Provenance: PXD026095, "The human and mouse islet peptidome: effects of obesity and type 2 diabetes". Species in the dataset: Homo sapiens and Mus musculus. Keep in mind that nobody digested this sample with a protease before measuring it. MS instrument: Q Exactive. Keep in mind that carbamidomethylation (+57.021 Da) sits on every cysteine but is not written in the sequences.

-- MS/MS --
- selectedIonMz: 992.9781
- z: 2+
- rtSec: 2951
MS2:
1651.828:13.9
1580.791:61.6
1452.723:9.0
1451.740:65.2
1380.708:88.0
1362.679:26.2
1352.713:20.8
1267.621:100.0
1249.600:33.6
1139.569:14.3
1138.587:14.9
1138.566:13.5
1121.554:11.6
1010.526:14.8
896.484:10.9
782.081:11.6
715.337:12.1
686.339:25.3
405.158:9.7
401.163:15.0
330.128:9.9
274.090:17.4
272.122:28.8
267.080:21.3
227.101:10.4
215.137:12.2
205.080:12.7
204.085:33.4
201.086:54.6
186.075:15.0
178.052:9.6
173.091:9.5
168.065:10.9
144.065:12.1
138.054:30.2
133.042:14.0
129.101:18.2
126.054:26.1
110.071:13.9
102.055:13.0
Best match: ELSAERPLNEQIAEAEAD
Confidence: 0.99
Other possibilities: none
Molecular formula: C82H133N23O34; Precursor error: +1.6 ppm; Protein: Secretogranin-3 (Scg3, P47867); Taxon: Mus musculus; Observed mass: 1983.942 Da; Residues the ladder does not order: E1-R6, P7-L8, A17-D18
Ion assignments: b11 = 1267.621, b12 = 1380.708, b13 = 1451.740, b14 = 1580.791, internal-AE = 201.086, b11-H2O = 1249.600, internal-AEA = 272.122, b12-H2O = 1362.679, b6 = 686.339, a12 = 1352.713, internal-AEAE = 401.163, b9 = 1010.526, b10 = 1139.569, b15 = 1651.828, a1 = 102.055, y2 = 205.080, a2 = 215.137, b10-H2O = 1121.554, b8 = 896.484, internal-EAE = 330.128, y4 = 405.158, internal-AE-CO = 173.091